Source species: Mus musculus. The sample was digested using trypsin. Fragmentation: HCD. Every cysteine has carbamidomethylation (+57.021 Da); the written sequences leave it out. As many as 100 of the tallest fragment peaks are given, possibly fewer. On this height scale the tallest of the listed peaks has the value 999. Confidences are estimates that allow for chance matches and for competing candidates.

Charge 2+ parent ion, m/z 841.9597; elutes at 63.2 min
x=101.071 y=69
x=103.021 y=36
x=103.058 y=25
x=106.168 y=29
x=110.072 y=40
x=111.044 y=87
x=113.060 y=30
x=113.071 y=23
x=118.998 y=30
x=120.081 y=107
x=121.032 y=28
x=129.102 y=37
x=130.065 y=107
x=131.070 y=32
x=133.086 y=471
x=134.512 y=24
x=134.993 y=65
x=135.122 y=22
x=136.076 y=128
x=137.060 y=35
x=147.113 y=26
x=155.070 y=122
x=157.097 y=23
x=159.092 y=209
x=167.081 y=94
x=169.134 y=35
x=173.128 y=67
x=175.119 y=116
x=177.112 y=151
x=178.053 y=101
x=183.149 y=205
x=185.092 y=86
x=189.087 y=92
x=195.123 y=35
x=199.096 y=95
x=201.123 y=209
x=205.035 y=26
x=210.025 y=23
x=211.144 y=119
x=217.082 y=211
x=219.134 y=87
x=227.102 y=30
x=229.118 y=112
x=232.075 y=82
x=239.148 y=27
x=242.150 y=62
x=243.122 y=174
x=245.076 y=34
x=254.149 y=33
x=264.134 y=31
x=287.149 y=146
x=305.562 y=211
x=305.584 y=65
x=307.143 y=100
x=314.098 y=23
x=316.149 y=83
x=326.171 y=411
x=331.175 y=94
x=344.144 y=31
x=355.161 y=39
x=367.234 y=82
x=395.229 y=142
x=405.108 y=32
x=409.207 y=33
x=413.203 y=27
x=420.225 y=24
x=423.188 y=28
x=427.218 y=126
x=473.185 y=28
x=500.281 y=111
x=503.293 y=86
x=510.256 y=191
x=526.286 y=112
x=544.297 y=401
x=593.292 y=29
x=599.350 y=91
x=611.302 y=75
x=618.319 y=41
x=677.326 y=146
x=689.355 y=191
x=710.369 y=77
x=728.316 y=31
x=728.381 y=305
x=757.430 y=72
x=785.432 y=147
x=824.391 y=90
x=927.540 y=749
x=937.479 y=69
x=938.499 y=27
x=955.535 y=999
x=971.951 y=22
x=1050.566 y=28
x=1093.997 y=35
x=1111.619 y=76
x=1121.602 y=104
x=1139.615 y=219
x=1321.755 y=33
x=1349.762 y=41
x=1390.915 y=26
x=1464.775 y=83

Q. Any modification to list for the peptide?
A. The answer is no.

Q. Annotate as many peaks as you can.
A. y2 +TV = 219.134, y5 +PID = 544.297, y7 +PS = 728.381, b4 = 500.281, b5 +V = 599.350, b6 +W = 785.432, b8 +GI = 955.535, b10 +PS = 1139.615, b12 +PI = 1349.762, b13 +D = 1464.775, y2-18 = 201.123, y3-18 = 316.149, y5-18 = 526.286, y7-18 = 710.369, b8-17 = 938.499, b10-18 = 1121.602, a6 = 757.430, a8 = 927.540, a10 = 1111.619, a12 = 1321.755, internal-PID = 326.171, internal-IPSP = 395.229, internal-SPID = 413.203, internal-PIDT = 427.218, internal-PSPID = 510.256, internal-PSPIDT = 611.302, imm. W = 159.092

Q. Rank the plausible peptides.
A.
* RITEVWGIPSPIDTV	near certain, 99%

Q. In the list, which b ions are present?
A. b4, b5, b6, b8, b10, b12 and b13.

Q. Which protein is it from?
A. Proteoglycan 4 (Prg4, Q9JM99), residues 833 to 847.

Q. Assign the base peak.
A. m/z 955.535: b8, the first 8 residues (RITEVWGI), charge 1+.

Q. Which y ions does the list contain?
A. y2, y5 and y7.